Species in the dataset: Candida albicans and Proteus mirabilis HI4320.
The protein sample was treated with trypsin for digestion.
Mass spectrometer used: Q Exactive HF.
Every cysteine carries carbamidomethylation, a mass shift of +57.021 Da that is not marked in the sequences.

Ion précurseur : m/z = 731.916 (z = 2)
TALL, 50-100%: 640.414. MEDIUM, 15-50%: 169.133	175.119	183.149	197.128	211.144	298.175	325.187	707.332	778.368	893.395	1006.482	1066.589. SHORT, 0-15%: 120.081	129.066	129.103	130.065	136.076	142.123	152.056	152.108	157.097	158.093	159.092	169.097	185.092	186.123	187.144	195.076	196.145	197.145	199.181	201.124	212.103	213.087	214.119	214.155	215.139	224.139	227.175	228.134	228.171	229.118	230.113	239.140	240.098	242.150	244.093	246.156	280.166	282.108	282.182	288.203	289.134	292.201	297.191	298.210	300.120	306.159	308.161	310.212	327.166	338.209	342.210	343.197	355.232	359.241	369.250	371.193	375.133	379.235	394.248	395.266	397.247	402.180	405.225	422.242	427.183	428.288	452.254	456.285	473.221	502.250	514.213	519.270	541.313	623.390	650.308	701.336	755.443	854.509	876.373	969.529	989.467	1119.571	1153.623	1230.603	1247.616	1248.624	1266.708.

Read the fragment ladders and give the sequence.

The precursor is at m/z 731.916, its charge is 2+, and its neutral mass is 1461.817 Da.

y-ion ladder, read starting at the C-terminus, from H2O plus a proton (19.018):
y1 175.119: +156.101 = R
y2 246.156: +71.037 = A
y3 359.241: +113.085 = L/I
y 640.414: +281.173 = a gap that this step does not resolve
y 755.443: +115.029 = D
y 854.509: +99.066 = V
y 969.529: +115.020 = D
y 1066.589: +97.060 = P
y 1153.623: +87.034 = S
y 1266.708: +113.085 = L/I
Step from the final y ion to the whole peptide (MH+): 196.12 = possibly P + V (order not shown)

b-ion ladder, read starting at the N-terminus, from a single proton (1.007):
b2 197.128: +196.121 = possibly P + V (order not shown)
b3 310.212: +113.084 = L/I
b4 397.247: +87.035 = S

What the steps support is [196.121]LSPDVD[281.173]LAR; they leave the rest open. L = Leu or Ile.

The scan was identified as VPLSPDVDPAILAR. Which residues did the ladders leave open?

The gap of 196.121 is VP, calculated 196.121.
The gap of 281.173 is PAI, calculated 281.174.
The peptide's calculated mass is 1461.819 Da.

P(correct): 99%
Fragment matches: y1+ at 175.119, y2+ at 246.156, y3+ at 359.241, y6+ at 640.414, y7+ at 755.443, y8+ at 854.509, y9+ at 969.529, y10+ at 1066.589, y11+ at 1153.623, y12+ at 1266.708, b2+ at 197.128, b3+ at 310.212, b4+ at 397.247, y1-NH3+ at 158.093, y3-NH3+ at 342.210, y6-NH3+ at 623.390, b3-H2O+ at 292.201, b4-H2O+ at 379.235, a2+ at 169.133, a4+ at 369.250, int(PLS-H2O) at 280.166, int(SPD-H2O) at 282.108, int(PAI) at 282.182, int(PLS) at 298.175, int(SPD) at 300.120, int(PAIL) at 395.266, int(PDVD) at 427.183
Likely co-fragmented peptide: LTQLLDAGMNVMR (2+, m/z 731.38): b2+ at 215.139, y2+ at 306.159, b3+ at 343.197, y3+ at 405.225, b4+ at 456.285, y4+ at 519.270, y5+ at 650.308, y6+ at 707.332, y7+ at 778.368, y8+ at 893.395, y9+ at 1006.482, y10+ at 1119.571, y11+ at 1247.616